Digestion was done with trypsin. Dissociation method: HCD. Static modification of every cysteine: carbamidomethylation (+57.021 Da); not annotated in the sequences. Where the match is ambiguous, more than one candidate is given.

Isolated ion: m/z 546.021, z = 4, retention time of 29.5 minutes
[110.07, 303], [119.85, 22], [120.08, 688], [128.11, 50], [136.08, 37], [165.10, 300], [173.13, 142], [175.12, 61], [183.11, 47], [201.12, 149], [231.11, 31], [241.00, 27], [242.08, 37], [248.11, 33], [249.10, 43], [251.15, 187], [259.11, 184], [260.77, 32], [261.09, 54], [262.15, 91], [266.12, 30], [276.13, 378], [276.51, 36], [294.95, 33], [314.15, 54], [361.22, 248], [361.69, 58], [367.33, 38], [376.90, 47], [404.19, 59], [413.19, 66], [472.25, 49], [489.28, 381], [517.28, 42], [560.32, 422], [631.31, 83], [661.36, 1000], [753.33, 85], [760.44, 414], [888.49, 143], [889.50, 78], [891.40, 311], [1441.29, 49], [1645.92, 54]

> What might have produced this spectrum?
1. FQHLSHYDQHQVTAQVSR	99%

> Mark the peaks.
H immonium 110.07, F immonium 120.08, Y immonium 136.08, int(LS-CO) 173.13, y1 175.12, int(LS-H2O) 183.11, int(LS) 201.12, int(HL) 251.15, b2-NH3 259.11, y2 262.15, int(QH) 266.12, b2 276.13, y3 361.22, b3 413.19, y4-NH3 472.25, y4 489.28, y5 560.32, y6 661.36, y8 888.49